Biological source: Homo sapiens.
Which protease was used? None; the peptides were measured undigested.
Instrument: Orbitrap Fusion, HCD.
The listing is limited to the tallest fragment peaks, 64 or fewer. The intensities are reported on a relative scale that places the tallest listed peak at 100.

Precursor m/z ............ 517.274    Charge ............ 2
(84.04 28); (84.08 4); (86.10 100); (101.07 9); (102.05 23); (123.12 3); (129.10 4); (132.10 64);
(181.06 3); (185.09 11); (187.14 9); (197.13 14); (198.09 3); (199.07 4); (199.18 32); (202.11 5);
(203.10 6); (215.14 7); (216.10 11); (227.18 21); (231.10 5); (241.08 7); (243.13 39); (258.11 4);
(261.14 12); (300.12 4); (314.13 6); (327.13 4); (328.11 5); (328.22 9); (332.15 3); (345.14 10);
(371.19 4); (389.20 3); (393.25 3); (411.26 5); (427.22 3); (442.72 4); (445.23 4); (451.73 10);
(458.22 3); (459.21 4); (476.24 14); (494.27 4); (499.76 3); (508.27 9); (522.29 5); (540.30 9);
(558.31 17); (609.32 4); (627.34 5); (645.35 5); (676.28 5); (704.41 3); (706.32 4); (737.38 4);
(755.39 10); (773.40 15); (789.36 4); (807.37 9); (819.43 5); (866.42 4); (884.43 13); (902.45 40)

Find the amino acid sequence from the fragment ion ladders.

The precursor appears at m/z 517.274 with charge 2+; its neutral mass is 1032.533 Da.

y ions in order from the C-terminus, measured from water plus a proton (19.018):
y1 132.10: +113.08 = L/I
y2 261.14: +129.04 = E
y3 389.20: +128.06 = Q
y4 476.24: +87.04 = S
y6 706.32: +230.08 = a gap that may be E + T (this step gives no order)
y7 807.37: +101.05 = T
Interval from the last y ion to the full peptide (MH+): 226.17 = a mass that would fit L/I + L/I

b series from the N-terminal end, starting value H+ (1.007):
b2 227.18: +226.17 = a mass that would fit L/I + L/I
b3 328.22: +101.04 = T
b5 558.31: +230.09 = a gap that may be E + T, or M + V (this step gives no order)
b6 645.35: +87.04 = S
b7 773.40: +128.05 = Q
b8 902.45: +129.05 = E
Spacing between the final b ion and MH+ minus water: 113.08 = L/I

Partial sequence: (226.17 Da)T(230.09 Da)SQEL. Any L could be I.

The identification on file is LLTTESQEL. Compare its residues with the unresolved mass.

- LL: calculated 226.168, observed 226.17
- TE: calculated 230.090, observed 230.09
Peptide mass: 1032.534 Da (calculated).

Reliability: 0.90
Alternative assignments: TETILSQEL 0.10
Explained peaks, taking the likeliest candidate: 86.10 (Imm-L/I); 132.10 (y1); 902.45 (b8); 243.13 (y2-H2O); 199.18 (a2); 84.04 (Imm-E-H2O); 102.05 (Imm-E); 227.18 (b2); 558.31 (b5); 773.40 (b7); 476.24 (y4); 884.43 (b8-H2O); 261.14 (y2); 185.09 (TT-H2O internal); 216.10 (SQ internal); 755.39 (b7-H2O); 345.14 (ESQ internal); 807.37 (y7); 101.07 (Imm-Q); 328.22 (b3); 540.30 (b5-H2O); 508.27 (p-H2O^2+); 203.10 (TT internal); 314.13 (TTE-H2O internal); 411.26 (b4-H2O); 231.10 (TE internal); 627.34 (b6-H2O); 645.35 (b6); 706.32 (y6); 789.36 (y7-H2O); 371.19 (y3-H2O); 459.21 (y4-NH3); 258.11 (QE internal); 445.23 (LTTE internal); 327.13 (ESQ-H2O internal); 389.20 (y3); 332.15 (TTE internal); 198.09 (SQ-H2O internal); 458.22 (y4-H2O)
Likely co-fragmented peptide: TIDPIPHQL, 2+, precursor 517.29. Ions: 215.14 (b2); 427.22 (b4); 494.27 (y4); 704.41 (y6); 819.43 (y7)